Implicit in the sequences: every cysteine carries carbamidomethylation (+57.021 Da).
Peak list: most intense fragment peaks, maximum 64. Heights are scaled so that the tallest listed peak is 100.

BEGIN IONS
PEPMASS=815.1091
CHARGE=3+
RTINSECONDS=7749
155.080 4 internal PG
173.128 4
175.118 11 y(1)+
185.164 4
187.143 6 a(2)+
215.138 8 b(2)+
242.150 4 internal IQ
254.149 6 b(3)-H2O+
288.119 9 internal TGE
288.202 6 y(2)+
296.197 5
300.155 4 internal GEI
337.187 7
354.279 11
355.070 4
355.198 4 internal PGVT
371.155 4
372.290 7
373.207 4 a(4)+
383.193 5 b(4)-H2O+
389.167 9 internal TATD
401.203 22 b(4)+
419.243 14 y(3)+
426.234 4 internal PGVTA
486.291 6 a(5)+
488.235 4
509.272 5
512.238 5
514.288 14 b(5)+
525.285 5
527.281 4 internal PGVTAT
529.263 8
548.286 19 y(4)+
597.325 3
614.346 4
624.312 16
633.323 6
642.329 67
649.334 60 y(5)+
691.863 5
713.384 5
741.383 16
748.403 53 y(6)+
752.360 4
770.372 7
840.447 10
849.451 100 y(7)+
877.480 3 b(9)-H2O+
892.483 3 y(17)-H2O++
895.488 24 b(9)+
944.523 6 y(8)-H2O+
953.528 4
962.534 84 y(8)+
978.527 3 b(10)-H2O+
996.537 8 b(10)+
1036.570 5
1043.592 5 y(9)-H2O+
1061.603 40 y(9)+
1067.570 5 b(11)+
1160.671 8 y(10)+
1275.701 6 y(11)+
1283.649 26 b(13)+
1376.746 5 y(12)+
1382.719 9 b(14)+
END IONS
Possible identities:
  LTGEIQPGVTATDVVLTVTEMLR - 99%
Precursor error: +0.6 ppm
From protein: Aconitate hydratase A (acn, O53166)
Residues: 248-270
Species: Mycobacterium tuberculosis
Measured neutral mass: 2442.305 Da

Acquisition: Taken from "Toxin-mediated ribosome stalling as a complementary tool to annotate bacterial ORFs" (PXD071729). Sample origin: Mycobacterium tuberculosis H37Rv. Proteolysis was carried out with trypsin. Data were collected on Orbitrap Eclipse.